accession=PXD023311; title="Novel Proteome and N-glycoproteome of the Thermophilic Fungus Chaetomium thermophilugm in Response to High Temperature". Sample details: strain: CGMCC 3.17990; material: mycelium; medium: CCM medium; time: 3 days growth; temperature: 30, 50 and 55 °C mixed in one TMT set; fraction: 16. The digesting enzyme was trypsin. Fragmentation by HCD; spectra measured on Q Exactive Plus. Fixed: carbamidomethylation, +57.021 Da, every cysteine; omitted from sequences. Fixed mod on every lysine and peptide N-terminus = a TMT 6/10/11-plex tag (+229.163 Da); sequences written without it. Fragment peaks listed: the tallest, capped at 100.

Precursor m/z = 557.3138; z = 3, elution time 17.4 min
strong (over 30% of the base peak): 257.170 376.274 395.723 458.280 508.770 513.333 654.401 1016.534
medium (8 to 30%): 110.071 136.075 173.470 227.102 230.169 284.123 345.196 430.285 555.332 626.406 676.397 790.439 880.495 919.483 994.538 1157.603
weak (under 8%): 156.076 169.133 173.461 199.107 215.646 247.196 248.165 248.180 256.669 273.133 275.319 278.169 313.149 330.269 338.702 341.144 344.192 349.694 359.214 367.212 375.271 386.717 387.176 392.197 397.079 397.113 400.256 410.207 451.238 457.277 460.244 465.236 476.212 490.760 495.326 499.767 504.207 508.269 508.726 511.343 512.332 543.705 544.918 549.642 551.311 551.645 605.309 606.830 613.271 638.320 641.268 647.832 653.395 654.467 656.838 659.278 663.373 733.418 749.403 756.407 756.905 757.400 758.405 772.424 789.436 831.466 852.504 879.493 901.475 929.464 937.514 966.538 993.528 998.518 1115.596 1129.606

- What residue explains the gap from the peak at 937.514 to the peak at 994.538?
  Delta = 57.024; match: glycine (G) (residue mass 57.021).

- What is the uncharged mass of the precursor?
  Multiplying (m/z − 1.00728) by 3 gives a neutral mass of 1668.920 Da.

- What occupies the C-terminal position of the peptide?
  K, lysine.

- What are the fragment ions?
  110.071 imm H; 136.075 imm Y; 199.107 internal-PE-CO; 227.102 internal-PE; 230.169 cleaved tag; 257.170 y2++; 284.123 internal-PEG; 338.702 y3++; 341.144 internal-PEGG; 345.196 b1; 367.212 y4++; 376.274 y1; 395.723 y5++; 430.285 a2; 451.238 y6-H2O++; 458.280 b2; 460.244 y6++; 495.326 y2-H2O; 499.767 y7-H2O++; 504.207 internal-PEGGY; 508.770 y7++; 513.333 y2; 551.311 parent-H2O+++; 551.645 parent-H2O+++ isotope; 555.332 b3; 606.830 y9++; 626.406 a4; 641.268 internal-PEGGYH; 647.832 b10++; 654.401 b4; 663.373 y10++; 676.397 y3; 733.418 y4; 790.439 y5; 852.504 a6; 880.495 b6; 901.475 y6-H2O; 919.483 y6; 937.514 b7; 966.538 a8; 994.538 b8; 998.518 y7-H2O; 1016.534 y7; 1115.596 y8; 1129.606 a9; 1157.603 b9

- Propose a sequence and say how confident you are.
  1. DIPVPEGGYHK - almost certain, 99%

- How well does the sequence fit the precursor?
  Since the calculated m/z is 557.3153, the error works out to -2.7 ppm.